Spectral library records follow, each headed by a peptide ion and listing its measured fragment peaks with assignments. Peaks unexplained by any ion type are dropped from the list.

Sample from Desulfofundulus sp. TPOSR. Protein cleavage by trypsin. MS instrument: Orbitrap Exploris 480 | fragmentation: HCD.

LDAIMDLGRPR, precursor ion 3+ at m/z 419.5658
175.121	5	y1
201.123	17	a2
229.119	20	b2
272.175	8	y2
299.694	50	y5(2+)
300.158	7	b3
357.209	6	y6(2+)
422.728	41	y7(2+)
468.268	5	y4-NH3
479.268	24	y8(2+)
514.789	100	y9(2+)
563.791	7	y10-NH3(2+)
572.303	96	y10(2+)
581.353	6	y5-NH3
598.376	6	y5
696.386	11	y6-NH3
713.417	4	y6
827.428	10	y7-NH3
844.457	10	y7
Conf.: high